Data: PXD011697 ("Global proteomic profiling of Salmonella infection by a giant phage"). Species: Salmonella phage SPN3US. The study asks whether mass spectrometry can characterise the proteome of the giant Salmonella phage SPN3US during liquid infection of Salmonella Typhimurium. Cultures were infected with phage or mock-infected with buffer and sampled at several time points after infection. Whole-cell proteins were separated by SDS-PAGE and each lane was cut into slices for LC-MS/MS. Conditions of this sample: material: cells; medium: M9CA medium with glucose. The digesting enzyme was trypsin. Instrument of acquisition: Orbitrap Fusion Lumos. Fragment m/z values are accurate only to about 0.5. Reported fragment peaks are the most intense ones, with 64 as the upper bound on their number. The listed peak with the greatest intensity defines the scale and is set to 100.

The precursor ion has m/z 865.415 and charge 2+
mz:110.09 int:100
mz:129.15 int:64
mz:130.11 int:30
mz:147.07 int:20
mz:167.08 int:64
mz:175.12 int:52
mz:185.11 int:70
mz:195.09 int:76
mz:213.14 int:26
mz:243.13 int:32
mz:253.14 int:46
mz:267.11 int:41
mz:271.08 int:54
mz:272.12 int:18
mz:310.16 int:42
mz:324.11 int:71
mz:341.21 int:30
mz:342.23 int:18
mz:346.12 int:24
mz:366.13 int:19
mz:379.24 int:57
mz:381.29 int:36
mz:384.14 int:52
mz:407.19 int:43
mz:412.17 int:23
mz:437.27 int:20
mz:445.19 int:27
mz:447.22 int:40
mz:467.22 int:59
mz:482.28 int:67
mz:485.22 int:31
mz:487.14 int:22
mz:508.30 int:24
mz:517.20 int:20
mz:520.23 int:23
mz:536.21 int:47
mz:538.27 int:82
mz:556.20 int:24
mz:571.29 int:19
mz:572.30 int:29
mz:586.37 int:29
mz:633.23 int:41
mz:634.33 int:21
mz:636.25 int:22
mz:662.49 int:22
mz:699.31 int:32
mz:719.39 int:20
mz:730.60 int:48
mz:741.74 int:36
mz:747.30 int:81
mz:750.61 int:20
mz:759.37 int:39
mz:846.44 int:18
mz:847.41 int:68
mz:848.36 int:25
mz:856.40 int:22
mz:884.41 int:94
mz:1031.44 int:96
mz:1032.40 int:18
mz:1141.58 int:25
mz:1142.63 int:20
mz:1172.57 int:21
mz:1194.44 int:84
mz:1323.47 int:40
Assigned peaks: 175.12 -> y1, 346.12 -> y3, 447.22 -> y4, 633.23 -> y5, 747.30 -> y6, 884.41 -> y7, 1031.44 -> y8, 1194.44 -> y9, 1323.47 -> y10, 662.49 -> y10²⁺, 759.37 -> y12²⁺, 213.14 -> b2, 407.19 -> b4, 536.21 -> b5, 699.31 -> b6, 846.44 -> b7, 271.08 -> y2-H2O, 195.09 -> b2-H2O, 185.11 -> a2, 379.24 -> a4, 508.30 -> a5, 856.40 -> precursor-H2O²⁺, 110.09 -> imm(H), 634.33 -> y5 M+1, 1032.40 -> y8 M+1
Candidates, best first:
* VIGHEYFHNWTGNR (very strong, 99%)
Modified residues: none; Bonds covered: 10 of 13; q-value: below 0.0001; Observed mass: 1728.815 Da